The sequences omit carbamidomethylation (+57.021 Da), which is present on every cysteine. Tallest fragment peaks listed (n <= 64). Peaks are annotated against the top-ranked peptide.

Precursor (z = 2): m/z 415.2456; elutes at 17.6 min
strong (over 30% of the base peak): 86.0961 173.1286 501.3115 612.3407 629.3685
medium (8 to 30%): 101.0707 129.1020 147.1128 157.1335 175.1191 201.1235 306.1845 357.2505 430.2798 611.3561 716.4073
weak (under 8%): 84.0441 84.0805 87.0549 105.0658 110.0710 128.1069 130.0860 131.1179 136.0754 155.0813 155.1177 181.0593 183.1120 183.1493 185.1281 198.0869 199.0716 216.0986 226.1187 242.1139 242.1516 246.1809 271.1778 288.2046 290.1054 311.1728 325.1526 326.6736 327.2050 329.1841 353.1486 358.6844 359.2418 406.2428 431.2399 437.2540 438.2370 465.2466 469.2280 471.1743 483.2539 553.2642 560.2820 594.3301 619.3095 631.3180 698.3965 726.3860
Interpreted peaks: 84.04 -> imm. Q-NH3; 86.10 -> imm. L/I; 101.07 -> imm. Q; 157.13 -> AL-CO internal; 173.13 -> a2; 175.12 -> y1; 183.11 -> b2-H2O; 185.13 -> AL internal; 198.09 -> SQ-H2O internal; 201.12 -> b2; 216.10 -> SQ internal; 271.18 -> y2-NH3; 288.20 -> y2; 311.17 -> b3-H2O; 327.21 -> AAAL internal; 329.18 -> b3; 359.24 -> y3; 406.24 -> precursor-H2O^2; 430.28 -> y4; 501.31 -> y5; 612.34 -> y6-NH3; 629.37 -> y6; 698.40 -> y7-H2O; 716.41 -> y7
Peptide call: LSQAAALR
Estimated confidence: 0.90
Modifications: none
Molecular formula: C35H64N12O11
Precursor error: -6.1 ppm
Share of listed intensity explained: 70%
Backbone bonds with an ion: 7 of 7
Taxon: Toxoplasma gondii
Measured neutral mass: 828.477 Da
Order taken from the database: none

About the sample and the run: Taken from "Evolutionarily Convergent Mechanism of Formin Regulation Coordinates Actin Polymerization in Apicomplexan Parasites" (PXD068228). organism=Toxoplasma gondii ME49. Sample conditions: strain: ME49; extract: in-gel tryptic digest. The proteins had been digested by trypsin. Data were collected on Orbitrap Eclipse.